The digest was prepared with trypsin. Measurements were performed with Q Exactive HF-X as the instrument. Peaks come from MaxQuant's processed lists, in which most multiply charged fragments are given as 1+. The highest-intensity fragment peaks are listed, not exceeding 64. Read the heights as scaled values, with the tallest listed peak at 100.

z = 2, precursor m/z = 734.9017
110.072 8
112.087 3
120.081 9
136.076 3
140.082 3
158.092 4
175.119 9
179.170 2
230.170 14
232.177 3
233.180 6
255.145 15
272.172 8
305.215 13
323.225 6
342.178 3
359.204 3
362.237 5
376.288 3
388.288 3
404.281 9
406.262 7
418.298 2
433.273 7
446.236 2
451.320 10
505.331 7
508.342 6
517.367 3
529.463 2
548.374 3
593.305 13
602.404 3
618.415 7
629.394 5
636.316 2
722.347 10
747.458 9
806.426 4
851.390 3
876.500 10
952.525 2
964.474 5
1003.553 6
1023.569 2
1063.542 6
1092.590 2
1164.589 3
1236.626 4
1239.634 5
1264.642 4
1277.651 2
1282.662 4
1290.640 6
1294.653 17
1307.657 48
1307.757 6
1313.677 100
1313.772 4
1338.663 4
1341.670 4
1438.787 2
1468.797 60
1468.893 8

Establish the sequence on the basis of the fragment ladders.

A neutral mass of 1467.789 Da follows from the precursor at m/z 734.9017 with charge 2+.

y series, read from the C-terminus, starting from water plus a proton (19.018):
y1 175.119: +156.101 = R
y2 272.172: +97.053 = P
y3 359.204: +87.032 = S
y4 446.236: +87.032 = S
y5 593.305: +147.069 = F
y6 722.347: +129.042 = E
y7 851.390: +129.043 = E
y8 964.474: +113.084 = L/I
y9 1063.542: +99.068 = V
Remaining mass between the last y ion and MH+: 405.25 = T with the terminal +304.21

The b series is read from the N-terminus and starts from a proton (1.007):
b1 406.262: +405.255 = T with the terminal +304.21
b2 505.331: +99.069 = V
b3 618.415: +113.084 = L/I
b4 747.458: +129.043 = E
b5 876.500: +129.042 = E
b6 1023.569: +147.069 = F

Spectrum assigned to (tmtpro)-TVLEEFSSPR (calc. 1467.789 Da). Note that the steps do not separate L from I.

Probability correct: 99%
Matched peaks:
ion	m/z
immonium R-NH3	112.087
immonium F	120.081
y1-NH3+	158.092
y1+	175.119
y2-NH3+	255.145
y2+	272.172
intact tag	305.215
y3-NH3+	342.178
y3+	359.204
b1+	406.262
y4+	446.236
b2+	505.331
y5+	593.305
b3+	618.415
y6+	722.347
b4+	747.458
y7+	851.390
b5+	876.500
y8+	964.474
b6+	1023.569
y9+	1063.542
b7-H2O+	1092.590
precursor+	1468.797